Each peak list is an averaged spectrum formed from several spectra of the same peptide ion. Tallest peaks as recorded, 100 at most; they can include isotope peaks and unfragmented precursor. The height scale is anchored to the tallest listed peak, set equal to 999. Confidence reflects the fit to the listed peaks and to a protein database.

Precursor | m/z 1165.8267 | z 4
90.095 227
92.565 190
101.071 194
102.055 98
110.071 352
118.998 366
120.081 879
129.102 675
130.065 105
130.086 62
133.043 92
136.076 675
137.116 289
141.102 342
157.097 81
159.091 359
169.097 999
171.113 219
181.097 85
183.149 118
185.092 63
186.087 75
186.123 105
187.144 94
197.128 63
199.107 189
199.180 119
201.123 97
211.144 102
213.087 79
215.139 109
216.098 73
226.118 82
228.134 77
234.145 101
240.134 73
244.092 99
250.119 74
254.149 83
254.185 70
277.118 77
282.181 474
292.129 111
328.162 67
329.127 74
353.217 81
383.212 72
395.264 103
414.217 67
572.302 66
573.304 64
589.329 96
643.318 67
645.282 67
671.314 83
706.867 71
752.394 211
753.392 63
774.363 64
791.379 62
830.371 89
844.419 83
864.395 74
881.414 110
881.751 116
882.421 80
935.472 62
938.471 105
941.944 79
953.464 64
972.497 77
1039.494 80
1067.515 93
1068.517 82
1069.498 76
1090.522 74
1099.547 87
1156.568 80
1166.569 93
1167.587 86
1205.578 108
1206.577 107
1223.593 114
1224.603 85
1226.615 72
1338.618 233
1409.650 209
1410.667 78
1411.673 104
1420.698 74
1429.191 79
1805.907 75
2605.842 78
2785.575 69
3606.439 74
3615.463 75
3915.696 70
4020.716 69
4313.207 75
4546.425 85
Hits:
1. SKPPFPATSGAWGKPTC[Carbamidomethyl]VN[Deamidated]NVETLCNVPAILAN[Deamidated]GVEWYQNISK 45%
2. SKPPFPATSGAWGKPTC[Carbamidomethyl]VNN[Deamidated]VETLCNVPAILAN[Deamidated]GVEWYQNISK 40%
The fragments leave the site open.
From protein: NADH-quinone oxidoreductase subunit F (nuoF, P31979); Residues: 199-241
Annotation, assuming the first:
120.081: imm. F
129.102: y1-H2O
136.076: imm. Y
282.181: internal PAI
159.091: imm. W
1338.618: y11
752.394: y6
1409.650: y12
101.071: imm. Q
199.107: b2-NH3
1223.593: y10
1205.578: y10-H2O
1206.577: y10-H2O iso1
938.471: y7
1411.673: y12 iso2
395.264: internal PAIL
234.145: y2
244.092: internal AN[Deamidated]G
102.055: imm. E
589.329: y5
1067.515: y8
133.043: imm. C(cam)
1099.547: b21++
1167.587: y21++
1224.603: y10 iso1
1068.517: y8 iso1
157.097: b3++
1429.191: b27++
1410.667: y12 iso1
1420.698: b27-NH3++
1090.522: b21-H2O++
216.098: internal SGA
706.867: b14++
572.302: y5-NH3
953.464: b10-NH3
753.392: y6 iso1
935.472: b18++
130.086: y1-NH3

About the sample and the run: The sample was taken from Escherichia coli. Ion dissociation was performed by HCD.